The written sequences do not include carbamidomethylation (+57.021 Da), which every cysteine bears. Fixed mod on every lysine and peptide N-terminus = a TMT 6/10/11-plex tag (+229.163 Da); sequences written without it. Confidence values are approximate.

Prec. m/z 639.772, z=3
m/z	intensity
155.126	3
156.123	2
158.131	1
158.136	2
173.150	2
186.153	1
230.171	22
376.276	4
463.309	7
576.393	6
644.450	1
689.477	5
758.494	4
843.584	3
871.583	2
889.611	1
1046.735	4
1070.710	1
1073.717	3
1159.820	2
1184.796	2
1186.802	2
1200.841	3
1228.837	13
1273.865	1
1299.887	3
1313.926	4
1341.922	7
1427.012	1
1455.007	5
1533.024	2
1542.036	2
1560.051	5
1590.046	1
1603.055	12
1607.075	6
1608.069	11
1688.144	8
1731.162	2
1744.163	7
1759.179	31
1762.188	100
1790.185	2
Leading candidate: GKNIKIISK
Reliability: high
Competing matches: none
Formula: C77[13C]16H165N17[15N]4O20
Cleavages seen: 7 of 8
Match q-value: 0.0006
Protein match: Pyruvate kinase PKM (PKM, P14618)
Organism: Homo sapiens
Measured neutral mass: 1916.294 Da
Peak assignments:
tag ion 230.171
y1 376.276
y2 463.309
y3 576.393
b2 644.450
y4 689.477
b3 758.494
a4 843.584
b4 871.583
y5 1046.735
y6 1159.820
a5 1200.841
b5 1228.837
y7 1273.865
a6 1313.926
b6 1341.922
a7 1427.012
b7 1455.007
b8 1542.036

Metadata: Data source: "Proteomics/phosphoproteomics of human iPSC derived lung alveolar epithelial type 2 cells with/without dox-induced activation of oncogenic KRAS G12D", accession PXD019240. The sample is from Homo sapiens. Sample details: strain: iPSC line with NKX2-1 GFP and SFTPC tdTomato reporters; material: iPSC-derived alveolar epithelial type 2 cells; genotype: doxycycline-inducible KRAS G12D in AAVS1; extract: whole proteome; tmt mix: doxycycline vs vehicle. The proteins were cleaved with trypsin. Instrument | Q Exactive HF-X. Fragments with a clear isotope pattern were recalculated as singly charged ions.